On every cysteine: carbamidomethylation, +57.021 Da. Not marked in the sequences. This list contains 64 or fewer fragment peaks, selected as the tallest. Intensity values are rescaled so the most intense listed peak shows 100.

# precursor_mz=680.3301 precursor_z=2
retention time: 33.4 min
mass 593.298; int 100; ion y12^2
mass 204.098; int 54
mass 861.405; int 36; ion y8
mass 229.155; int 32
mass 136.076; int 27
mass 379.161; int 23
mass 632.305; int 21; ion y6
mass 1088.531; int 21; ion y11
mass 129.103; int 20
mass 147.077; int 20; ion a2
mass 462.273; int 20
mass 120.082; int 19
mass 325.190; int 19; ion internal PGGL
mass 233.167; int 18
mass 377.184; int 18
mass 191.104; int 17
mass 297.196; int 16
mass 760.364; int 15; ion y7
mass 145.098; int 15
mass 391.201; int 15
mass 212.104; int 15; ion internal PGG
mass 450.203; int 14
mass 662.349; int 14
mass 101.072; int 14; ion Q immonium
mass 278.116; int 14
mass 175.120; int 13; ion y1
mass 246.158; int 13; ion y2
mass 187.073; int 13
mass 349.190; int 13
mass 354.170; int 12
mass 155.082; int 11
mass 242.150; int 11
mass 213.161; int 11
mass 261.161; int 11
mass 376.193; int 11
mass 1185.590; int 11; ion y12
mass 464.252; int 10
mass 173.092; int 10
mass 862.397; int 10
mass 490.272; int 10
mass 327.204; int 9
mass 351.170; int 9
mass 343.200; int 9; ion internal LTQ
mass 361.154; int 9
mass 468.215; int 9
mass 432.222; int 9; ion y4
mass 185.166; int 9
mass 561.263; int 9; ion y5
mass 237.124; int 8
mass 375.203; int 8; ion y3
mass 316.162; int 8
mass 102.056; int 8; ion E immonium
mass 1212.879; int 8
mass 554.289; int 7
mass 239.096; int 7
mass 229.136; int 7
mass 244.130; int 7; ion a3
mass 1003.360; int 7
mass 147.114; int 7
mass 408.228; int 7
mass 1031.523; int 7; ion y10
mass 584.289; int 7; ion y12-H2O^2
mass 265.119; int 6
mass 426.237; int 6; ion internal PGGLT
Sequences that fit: {"SSPGGLTQAEGEAR": "99%"}
Modifications: none
Monoisotopic mass: 1358.6426 Da
Precursor error: +2.2 ppm
Bond coverage: 11 of 13
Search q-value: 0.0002
Observed mass: 1358.646 Da
Stretches of unproven order: G5-L6

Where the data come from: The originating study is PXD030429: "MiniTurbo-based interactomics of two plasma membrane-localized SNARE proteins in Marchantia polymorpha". organism=Marchantia polymorpha. Enzyme: trypsin. Mass spectrometer: Q Exactive. Fragmentation method: HCD.